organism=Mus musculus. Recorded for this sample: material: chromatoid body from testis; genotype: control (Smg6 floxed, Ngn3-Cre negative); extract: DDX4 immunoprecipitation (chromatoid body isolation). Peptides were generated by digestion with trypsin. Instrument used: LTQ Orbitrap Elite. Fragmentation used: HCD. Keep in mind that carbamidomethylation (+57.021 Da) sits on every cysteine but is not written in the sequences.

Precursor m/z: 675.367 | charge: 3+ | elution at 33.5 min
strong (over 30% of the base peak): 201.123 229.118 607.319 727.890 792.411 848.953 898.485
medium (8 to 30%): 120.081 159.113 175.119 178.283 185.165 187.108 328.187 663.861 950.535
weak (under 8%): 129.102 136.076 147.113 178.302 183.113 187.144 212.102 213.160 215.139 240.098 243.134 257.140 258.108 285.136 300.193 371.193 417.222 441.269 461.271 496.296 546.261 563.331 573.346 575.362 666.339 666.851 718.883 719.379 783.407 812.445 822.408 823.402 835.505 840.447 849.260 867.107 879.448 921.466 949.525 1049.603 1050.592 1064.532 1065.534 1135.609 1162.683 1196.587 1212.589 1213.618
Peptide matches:
1. DLVLEQIPEIWDRLER	99%
Theoretical neutral mass: 2023.0738 Da
Bonds covered: 8 of 15
Protein: Zinc finger MYND domain-containing protein 10 (Zmynd10, Q99ML0)
Residues: 328-343
Fragment ions:
y1 175.119
int. LV-CO 185.165
a2 201.123
int. LV 213.160
int. LE-CO 215.139
b2 229.118
int. EQ-H2O 240.098
int. LE 243.134
int. EQ 258.108
a3 300.193
b3 328.187
int. LEQ 371.193
b4 441.269
y4 573.346
y9^2 607.319
y10^2 663.861
y11-H2O^2 718.883
y11-NH3^2 719.379
y11^2 727.890
y12-H2O^2 783.407
y12^2 792.411
y13-NH3^2 840.447
y13^2 848.953
y14^2 898.485